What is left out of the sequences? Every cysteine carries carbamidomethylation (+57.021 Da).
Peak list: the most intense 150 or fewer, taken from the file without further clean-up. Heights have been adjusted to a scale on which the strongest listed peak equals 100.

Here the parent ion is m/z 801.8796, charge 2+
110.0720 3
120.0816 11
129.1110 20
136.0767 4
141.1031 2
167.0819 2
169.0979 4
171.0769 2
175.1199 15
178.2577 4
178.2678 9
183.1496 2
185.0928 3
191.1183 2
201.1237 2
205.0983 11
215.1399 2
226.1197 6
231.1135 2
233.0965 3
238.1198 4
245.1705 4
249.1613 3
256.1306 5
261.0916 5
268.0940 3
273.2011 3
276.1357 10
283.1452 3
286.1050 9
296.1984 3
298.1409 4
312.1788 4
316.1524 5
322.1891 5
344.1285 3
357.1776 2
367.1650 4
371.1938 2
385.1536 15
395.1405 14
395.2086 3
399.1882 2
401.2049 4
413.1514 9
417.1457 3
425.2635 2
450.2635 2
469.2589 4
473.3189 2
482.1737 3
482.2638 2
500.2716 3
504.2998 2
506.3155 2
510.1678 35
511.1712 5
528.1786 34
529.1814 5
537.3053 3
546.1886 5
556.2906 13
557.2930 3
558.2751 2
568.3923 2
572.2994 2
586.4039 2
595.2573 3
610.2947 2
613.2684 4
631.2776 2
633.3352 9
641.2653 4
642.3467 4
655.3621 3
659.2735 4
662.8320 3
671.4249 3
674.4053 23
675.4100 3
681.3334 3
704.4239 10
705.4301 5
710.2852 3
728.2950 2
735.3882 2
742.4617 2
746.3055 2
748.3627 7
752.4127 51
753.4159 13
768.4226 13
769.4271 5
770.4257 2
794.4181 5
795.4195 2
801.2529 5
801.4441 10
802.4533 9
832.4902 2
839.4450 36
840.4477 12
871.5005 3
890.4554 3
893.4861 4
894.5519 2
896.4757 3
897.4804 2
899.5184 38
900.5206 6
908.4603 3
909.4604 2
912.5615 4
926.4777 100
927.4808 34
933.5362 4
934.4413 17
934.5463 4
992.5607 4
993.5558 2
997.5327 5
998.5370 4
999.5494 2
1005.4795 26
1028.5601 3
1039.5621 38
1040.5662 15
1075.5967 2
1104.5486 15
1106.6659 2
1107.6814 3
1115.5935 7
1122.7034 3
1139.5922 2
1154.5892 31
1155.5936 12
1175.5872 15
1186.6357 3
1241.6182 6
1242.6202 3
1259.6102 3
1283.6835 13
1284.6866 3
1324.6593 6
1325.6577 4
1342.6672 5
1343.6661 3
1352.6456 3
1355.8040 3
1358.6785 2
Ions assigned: 175.12 (y(1)) | 322.19 (y(2)) | 469.26 (y(3)) | 556.29 (y(4)) | 655.36 (y(5)) | 752.41 (y(6)) | 839.45 (y(7)) | 926.48 (y(8)) | 1039.56 (y(9)) | 1154.59 (y(10)) | 1241.62 (y(11)) | 1342.67 (y(12)) | 261.09 (b(2)) | 735.39 (y(6)-17) | 908.46 (y(8)-18) | 1324.66 (y(12)-18) | 662.83 (y(12)-18^2) | 344.13 (b(3)-18) | 546.19 (b(5)-18) | 659.27 (b(6)-18) | 746.31 (b(7)-18) | 233.10 (a(2)) | 298.14 (int SDI-18) | 316.15 (int SDI) | 371.19 (int SSPV) | 120.08 (immonium F) | 557.29 (y(4) isotope) | 753.42 (y(6) isotope) | 840.45 (y(7) isotope) | 909.46 (y(8)-18 isotope) | 927.48 (y(8) isotope) | 1040.57 (y(9) isotope) | 1155.59 (y(10) isotope) | 1242.62 (y(11) isotope) | 1325.66 (y(12)-18 isotope) | 1343.67 (y(12) isotope)
What it could be:
1. EMTSDISSPVSFFR (very high, 99%)
Modified residues: none | Calculated monoisotopic mass: 1601.7396 Da | From protein: Probable water channel protein (RHE_PD00339, Q8KKR9) | Organism: Rhizobium etli | Neutral mass: 1601.745 Da

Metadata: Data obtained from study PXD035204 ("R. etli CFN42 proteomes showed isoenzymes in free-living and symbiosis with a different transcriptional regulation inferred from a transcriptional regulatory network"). Organism(s): Rhizobium etli CFN 42. Recorded for this sample: strain: CFN42; material: bacteroids from root nodules; setting: symbiosis with Phaseolus vulgaris; time: 18 days post-inoculation. The protease here was trypsin. Tandem mass spectra were obtained on LTQ by means of HCD fragmentation.